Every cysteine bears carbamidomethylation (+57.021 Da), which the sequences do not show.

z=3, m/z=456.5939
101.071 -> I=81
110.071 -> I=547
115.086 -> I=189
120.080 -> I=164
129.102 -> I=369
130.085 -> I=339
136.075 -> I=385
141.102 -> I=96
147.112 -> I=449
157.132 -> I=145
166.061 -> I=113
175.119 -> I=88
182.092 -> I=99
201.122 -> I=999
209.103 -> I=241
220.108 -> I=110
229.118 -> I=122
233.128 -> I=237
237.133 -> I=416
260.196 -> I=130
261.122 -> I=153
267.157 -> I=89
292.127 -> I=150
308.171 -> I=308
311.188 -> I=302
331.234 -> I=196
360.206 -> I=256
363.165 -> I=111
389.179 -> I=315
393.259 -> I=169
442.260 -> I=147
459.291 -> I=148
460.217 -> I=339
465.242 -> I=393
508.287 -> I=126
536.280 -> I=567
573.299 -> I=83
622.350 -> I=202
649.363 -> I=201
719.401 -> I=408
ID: DLVHAIPYQAIK
Posterior probability: 99%
Chemical formula: C64H102N16O17
Monoisotopic mass: 1366.7609 Da
Error: -0.7 ppm
Share of listed intensity explained: 84%
Cleavages seen: 9 of 11
Measured neutral mass: 1366.760 Da
Assigned peaks:
101.071	immonium Q
110.071	immonium H
129.102	y1-H2O
130.085	y1-NH3
136.075	immonium Y
147.112	y1
201.122	a2
209.103	internal HA
229.118	b2
233.128	b4++
237.133	internal VH
260.196	y2
261.122	internal PY
292.127	internal YQ
308.171	internal VHA
331.234	y3
360.206	y6++
363.165	internal YQA
389.179	internal PYQ
442.260	y4-NH3
459.291	y4
460.217	internal PYQA
465.242	b4
508.287	a5
536.280	b5
573.299	internal PYQAI
622.350	y5
649.363	b6
719.401	y6

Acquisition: Enzyme: trypsin. Fragmentation: HCD; instrument: Q Exactive.